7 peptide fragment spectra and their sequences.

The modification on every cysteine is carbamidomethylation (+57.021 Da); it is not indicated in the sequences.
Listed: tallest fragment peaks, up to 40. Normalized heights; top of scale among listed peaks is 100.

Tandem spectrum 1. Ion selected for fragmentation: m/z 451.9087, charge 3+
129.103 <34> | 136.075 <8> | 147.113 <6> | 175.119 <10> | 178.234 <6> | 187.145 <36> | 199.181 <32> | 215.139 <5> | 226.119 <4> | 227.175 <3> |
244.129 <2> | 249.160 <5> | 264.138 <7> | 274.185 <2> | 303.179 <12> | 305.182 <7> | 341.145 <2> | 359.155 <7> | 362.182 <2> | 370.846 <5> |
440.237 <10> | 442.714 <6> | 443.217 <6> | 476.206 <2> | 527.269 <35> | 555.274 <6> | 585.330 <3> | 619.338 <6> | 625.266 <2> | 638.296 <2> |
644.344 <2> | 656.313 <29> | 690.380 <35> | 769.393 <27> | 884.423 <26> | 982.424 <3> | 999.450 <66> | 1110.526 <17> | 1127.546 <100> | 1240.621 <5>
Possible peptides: {"LIKDDLESHQR": "almost certain"}
Interpreted peaks:
129.103 <34> <unassigned> | 136.075 <8> <unassigned> | 147.113 <6> <unassigned> | 175.119 <10> <y1> | 178.234 <6> <unassigned> | 187.145 <36> <unassigned> | 199.181 <32> <a2> | 215.139 <5> <unassigned> | 226.119 <4> <unassigned> | 227.175 <3> <b2> |
244.129 <2> <internal-KD> | 249.160 <5> <unassigned> | 264.138 <7> <y4^2+> | 274.185 <2> <unassigned> | 303.179 <12> <y2> | 305.182 <7> <unassigned> | 341.145 <2> <unassigned> | 359.155 <7> <internal-KDD> | 362.182 <2> <unassigned> | 370.846 <5> <unassigned> |
440.237 <10> <y3> | 442.714 <6> <y7^2+> | 443.217 <6> <y7^2+ isotope> | 476.206 <2> <unassigned> | 527.269 <35> <y4> | 555.274 <6> <y9-18^2+> | 585.330 <3> <b5> | 619.338 <6> <unassigned> | 625.266 <2> <unassigned> | 638.296 <2> <y5-18> |
644.344 <2> <unassigned> | 656.313 <29> <y5> | 690.380 <35> <unassigned> | 769.393 <27> <y6> | 884.423 <26> <y7> | 982.424 <3> <y8-17> | 999.450 <66> <y8> | 1110.526 <17> <y9-17> | 1127.546 <100> <y9> | 1240.621 <5> <y10>

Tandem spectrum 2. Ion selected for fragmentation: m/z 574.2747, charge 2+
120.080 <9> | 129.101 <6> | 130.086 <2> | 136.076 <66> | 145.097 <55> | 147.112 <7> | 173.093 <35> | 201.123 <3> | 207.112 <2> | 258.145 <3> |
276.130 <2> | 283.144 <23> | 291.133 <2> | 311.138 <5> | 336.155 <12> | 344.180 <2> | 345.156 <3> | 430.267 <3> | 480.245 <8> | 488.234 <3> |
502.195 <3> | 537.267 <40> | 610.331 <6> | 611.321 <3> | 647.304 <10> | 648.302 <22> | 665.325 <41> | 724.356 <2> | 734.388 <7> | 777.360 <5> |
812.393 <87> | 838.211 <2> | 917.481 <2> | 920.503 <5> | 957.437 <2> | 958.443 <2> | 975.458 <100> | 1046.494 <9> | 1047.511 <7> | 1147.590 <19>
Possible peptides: {"TAYFQGGFEK": "almost certain"}
Interpreted peaks:
120.080 <9> <immonium F> | 129.101 <6> <y1-18> | 130.086 <2> <y1-17> | 136.076 <66> <immonium Y> | 145.097 <55> <a2> | 147.112 <7> <y1> | 173.093 <35> <b2> | 201.123 <3> <unassigned> | 207.112 <2> <unassigned> | 258.145 <3> <y2-18> |
276.130 <2> <unassigned> | 283.144 <23> <internal-YF-28> | 291.133 <2> <unassigned> | 311.138 <5> <internal-YF> | 336.155 <12> <b3> | 344.180 <2> <unassigned> | 345.156 <3> <unassigned> | 430.267 <3> <unassigned> | 480.245 <8> <y4> | 488.234 <3> <y8^2+> |
502.195 <3> <unassigned> | 537.267 <40> <y5> | 610.331 <6> <unassigned> | 611.321 <3> <unassigned> | 647.304 <10> <unassigned> | 648.302 <22> <y6-17> | 665.325 <41> <y6> | 724.356 <2> <unassigned> | 734.388 <7> <unassigned> | 777.360 <5> <unassigned> |
812.393 <87> <y7> | 838.211 <2> <unassigned> | 917.481 <2> <unassigned> | 920.503 <5> <unassigned> | 957.437 <2> <y8-18> | 958.443 <2> <y8-18 isotope> | 975.458 <100> <y8> | 1046.494 <9> <y9> | 1047.511 <7> <unassigned> | 1147.590 <19> <unassigned>

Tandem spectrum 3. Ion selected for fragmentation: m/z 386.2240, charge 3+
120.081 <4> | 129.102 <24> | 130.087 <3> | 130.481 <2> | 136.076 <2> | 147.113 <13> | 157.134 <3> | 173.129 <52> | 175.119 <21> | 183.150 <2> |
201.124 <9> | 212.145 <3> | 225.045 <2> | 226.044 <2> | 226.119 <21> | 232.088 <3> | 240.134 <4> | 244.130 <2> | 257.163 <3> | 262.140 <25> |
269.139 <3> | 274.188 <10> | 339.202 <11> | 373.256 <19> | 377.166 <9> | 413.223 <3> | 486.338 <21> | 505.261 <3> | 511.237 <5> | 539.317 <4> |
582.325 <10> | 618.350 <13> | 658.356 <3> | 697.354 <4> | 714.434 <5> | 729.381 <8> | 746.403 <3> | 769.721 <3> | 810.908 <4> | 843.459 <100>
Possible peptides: {"LSLPQLKDDK": "almost certain"}
Interpreted peaks:
120.081 <4> <unassigned> | 129.102 <24> <y1-18> | 130.087 <3> <y1-17> | 130.481 <2> <unassigned> | 136.076 <2> <unassigned> | 147.113 <13> <y1> | 157.134 <3> <unassigned> | 173.129 <52> <a2> | 175.119 <21> <unassigned> | 183.150 <2> <unassigned> |
201.124 <9> <b2> | 212.145 <3> <unassigned> | 225.045 <2> <unassigned> | 226.044 <2> <unassigned> | 226.119 <21> <internal-PQ> | 232.088 <3> <unassigned> | 240.134 <4> <unassigned> | 244.130 <2> <y2-18> | 257.163 <3> <unassigned> | 262.140 <25> <y2> |
269.139 <3> <unassigned> | 274.188 <10> <unassigned> | 339.202 <11> <internal-LPQ> | 373.256 <19> <unassigned> | 377.166 <9> <y3> | 413.223 <3> <y7-18^2+> | 486.338 <21> <unassigned> | 505.261 <3> <y4> | 511.237 <5> <unassigned> | 539.317 <4> <b5> |
582.325 <10> <internal-PQLKD> | 618.350 <13> <y5> | 658.356 <3> <unassigned> | 697.354 <4> <internal-PQLKDD> | 714.434 <5> <unassigned> | 729.381 <8> <y6-17> | 746.403 <3> <y6> | 769.721 <3> <unassigned> | 810.908 <4> <unassigned> | 843.459 <100> <y7>

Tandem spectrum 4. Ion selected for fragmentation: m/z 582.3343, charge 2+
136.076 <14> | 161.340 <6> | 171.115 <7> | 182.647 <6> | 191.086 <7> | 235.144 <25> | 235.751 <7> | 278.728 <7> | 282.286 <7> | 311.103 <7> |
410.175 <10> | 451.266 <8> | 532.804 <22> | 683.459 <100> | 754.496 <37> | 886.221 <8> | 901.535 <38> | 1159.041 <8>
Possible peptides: {"VYM(ox)APVALRK": "highly likely"}
Interpreted peaks:
136.076 <14> <immonium Y> | 161.340 <6> <unassigned> | 171.115 <7> <internal-VA> | 182.647 <6> <unassigned> | 191.086 <7> <unassigned> | 235.144 <25> <a2> | 235.751 <7> <unassigned> | 278.728 <7> <unassigned> | 282.286 <7> <unassigned> | 311.103 <7> <unassigned> |
410.175 <10> <b3> | 451.266 <8> <y8^2+> | 532.804 <22> <y9^2+> | 683.459 <100> <y6> | 754.496 <37> <y7> | 886.221 <8> <unassigned> | 901.535 <38> <y8> | 1159.041 <8> <unassigned>

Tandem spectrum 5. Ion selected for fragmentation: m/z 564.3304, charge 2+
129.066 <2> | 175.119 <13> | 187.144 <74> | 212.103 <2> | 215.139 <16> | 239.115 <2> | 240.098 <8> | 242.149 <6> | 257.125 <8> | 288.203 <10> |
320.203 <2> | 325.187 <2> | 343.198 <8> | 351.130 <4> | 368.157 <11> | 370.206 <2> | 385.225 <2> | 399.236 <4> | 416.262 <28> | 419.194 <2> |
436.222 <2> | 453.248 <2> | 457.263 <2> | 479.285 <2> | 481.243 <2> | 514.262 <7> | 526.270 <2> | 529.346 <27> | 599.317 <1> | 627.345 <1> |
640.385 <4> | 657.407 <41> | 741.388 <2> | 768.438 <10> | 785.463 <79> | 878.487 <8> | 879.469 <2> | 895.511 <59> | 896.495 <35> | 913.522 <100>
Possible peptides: {"TLQQQIQLR": "almost certain"}
Interpreted peaks:
129.066 <2> <unassigned> | 175.119 <13> <y1> | 187.144 <74> <a2> | 212.103 <2> <unassigned> | 215.139 <16> <b2> | 239.115 <2> <unassigned> | 240.098 <8> <unassigned> | 242.149 <6> <internal-LQ> | 257.125 <8> <internal-QQ> | 288.203 <10> <y2> |
320.203 <2> <unassigned> | 325.187 <2> <b3-18> | 343.198 <8> <b3> | 351.130 <4> <unassigned> | 368.157 <11> <unassigned> | 370.206 <2> <internal-LQQ> | 385.225 <2> <unassigned> | 399.236 <4> <y3-17> | 416.262 <28> <y3> | 419.194 <2> <unassigned> |
436.222 <2> <unassigned> | 453.248 <2> <b4-18> | 457.263 <2> <y7^2+> | 479.285 <2> <unassigned> | 481.243 <2> <unassigned> | 514.262 <7> <unassigned> | 526.270 <2> <unassigned> | 529.346 <27> <y4> | 599.317 <1> <b5> | 627.345 <1> <unassigned> |
640.385 <4> <y5-17> | 657.407 <41> <y5> | 741.388 <2> <unassigned> | 768.438 <10> <y6-17> | 785.463 <79> <y6> | 878.487 <8> <unassigned> | 879.469 <2> <unassigned> | 895.511 <59> <unassigned> | 896.495 <35> <y7-17> | 913.522 <100> <y7>

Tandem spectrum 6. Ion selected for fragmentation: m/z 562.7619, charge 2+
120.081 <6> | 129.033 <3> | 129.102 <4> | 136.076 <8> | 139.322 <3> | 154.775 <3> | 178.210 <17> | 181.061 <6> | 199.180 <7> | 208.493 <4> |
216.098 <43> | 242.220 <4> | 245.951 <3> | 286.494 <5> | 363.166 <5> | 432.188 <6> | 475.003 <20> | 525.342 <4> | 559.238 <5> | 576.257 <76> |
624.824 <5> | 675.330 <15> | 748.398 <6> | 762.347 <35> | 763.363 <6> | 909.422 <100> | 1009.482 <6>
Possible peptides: {"SQFSVPCGSR": "highly likely"}
Interpreted peaks:
120.081 <6> <immonium F> | 129.033 <3> <unassigned> | 129.102 <4> <unassigned> | 136.076 <8> <unassigned> | 139.322 <3> <unassigned> | 154.775 <3> <unassigned> | 178.210 <17> <unassigned> | 181.061 <6> <unassigned> | 199.180 <7> <unassigned> | 208.493 <4> <unassigned> |
216.098 <43> <b2> | 242.220 <4> <unassigned> | 245.951 <3> <unassigned> | 286.494 <5> <unassigned> | 363.166 <5> <b3> | 432.188 <6> <b4-18> | 475.003 <20> <unassigned> | 525.342 <4> <unassigned> | 559.238 <5> <y5-17> | 576.257 <76> <y5> |
624.824 <5> <unassigned> | 675.330 <15> <y6> | 748.398 <6> <unassigned> | 762.347 <35> <y7> | 763.363 <6> <unassigned> | 909.422 <100> <y8> | 1009.482 <6> <unassigned>

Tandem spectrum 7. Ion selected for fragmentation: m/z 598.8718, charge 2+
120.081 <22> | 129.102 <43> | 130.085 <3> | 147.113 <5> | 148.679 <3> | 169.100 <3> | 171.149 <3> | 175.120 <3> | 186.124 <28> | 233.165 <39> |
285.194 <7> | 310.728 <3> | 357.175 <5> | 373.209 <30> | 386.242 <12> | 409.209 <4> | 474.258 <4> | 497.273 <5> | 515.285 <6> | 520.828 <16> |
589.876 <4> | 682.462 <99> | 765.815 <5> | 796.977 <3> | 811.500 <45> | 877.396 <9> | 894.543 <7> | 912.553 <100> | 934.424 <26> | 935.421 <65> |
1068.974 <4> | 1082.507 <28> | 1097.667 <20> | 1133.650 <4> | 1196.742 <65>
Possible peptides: {"VGKTEPVVVIR": "almost certain"}
Interpreted peaks:
120.081 <22> <unassigned> | 129.102 <43> <a2> | 130.085 <3> <unassigned> | 147.113 <5> <unassigned> | 148.679 <3> <unassigned> | 169.100 <3> <unassigned> | 171.149 <3> <unassigned> | 175.120 <3> <y1> | 186.124 <28> <internal-GK> | 233.165 <39> <unassigned> |
285.194 <7> <b3> | 310.728 <3> <unassigned> | 357.175 <5> <unassigned> | 373.209 <30> <unassigned> | 386.242 <12> <b4> | 409.209 <4> <unassigned> | 474.258 <4> <unassigned> | 497.273 <5> <b5-18> | 515.285 <6> <b5> | 520.828 <16> <y9^2+> |
589.876 <4> <parent-18^2+> | 682.462 <99> <y6> | 765.815 <5> <unassigned> | 796.977 <3> <unassigned> | 811.500 <45> <y7> | 877.396 <9> <unassigned> | 894.543 <7> <y8-18> | 912.553 <100> <y8> | 934.424 <26> <unassigned> | 935.421 <65> <unassigned> |
1068.974 <4> <unassigned> | 1082.507 <28> <unassigned> | 1097.667 <20> <y10> | 1133.650 <4> <unassigned> | 1196.742 <65> <parent>

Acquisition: The study covers Spodoptera frugiperda and Trichoplusia ni. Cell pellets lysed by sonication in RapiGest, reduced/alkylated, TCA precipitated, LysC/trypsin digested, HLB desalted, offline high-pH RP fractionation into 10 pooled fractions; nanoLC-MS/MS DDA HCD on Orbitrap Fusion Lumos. Digested with trypsin. Fragment peaks have been charge-reduced to 1+ wherever their charge could be determined.